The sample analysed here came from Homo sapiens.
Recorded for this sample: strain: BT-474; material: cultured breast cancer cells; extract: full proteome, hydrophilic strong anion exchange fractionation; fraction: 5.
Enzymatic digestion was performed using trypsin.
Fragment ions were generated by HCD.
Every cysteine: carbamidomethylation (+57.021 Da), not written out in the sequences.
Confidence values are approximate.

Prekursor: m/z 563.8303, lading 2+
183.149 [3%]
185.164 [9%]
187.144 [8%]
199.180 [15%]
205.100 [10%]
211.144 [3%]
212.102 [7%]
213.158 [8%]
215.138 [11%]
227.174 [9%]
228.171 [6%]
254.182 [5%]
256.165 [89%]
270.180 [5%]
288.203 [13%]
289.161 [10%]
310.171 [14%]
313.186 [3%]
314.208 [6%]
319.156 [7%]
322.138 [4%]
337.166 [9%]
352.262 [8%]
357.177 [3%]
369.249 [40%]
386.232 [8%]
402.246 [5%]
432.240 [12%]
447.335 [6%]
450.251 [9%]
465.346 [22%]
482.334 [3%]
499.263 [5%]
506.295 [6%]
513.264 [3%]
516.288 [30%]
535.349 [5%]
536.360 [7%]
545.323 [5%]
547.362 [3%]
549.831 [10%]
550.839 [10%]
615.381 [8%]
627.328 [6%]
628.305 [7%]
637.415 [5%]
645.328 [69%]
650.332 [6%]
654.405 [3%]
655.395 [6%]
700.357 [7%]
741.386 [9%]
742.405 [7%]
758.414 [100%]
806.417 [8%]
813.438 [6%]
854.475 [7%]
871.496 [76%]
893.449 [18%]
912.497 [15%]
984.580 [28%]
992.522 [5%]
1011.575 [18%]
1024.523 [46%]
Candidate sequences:
1) [Carbamyl]-VILLENLNR 0.99
PTMs: carbamylation on the N-terminus; Molecular formula: C49H87N15O15; Calculated mass: 1125.6506 Da; Error: -4.0 ppm; Share of listed intensity explained: 56%; Backbone bonds with an ion: 7 of 8; From protein: Cullin-9 (CUL9, Q8IWT3); Position in protein: 1261-1269; Residues the ladder does not order: N8-R9
Interpreted peaks:
199.180,internal-IL-CO
227.174,internal-IL
228.171,a2
256.165,b2
289.161,y2
357.177,internal-LEN
369.249,b3
402.246,y3
482.334,b4
499.263,y4-NH3
516.288,y4
628.305,y5-NH3
645.328,y5
741.386,y6-NH3
758.414,y6
854.475,y7-NH3
871.496,y7
984.580,y8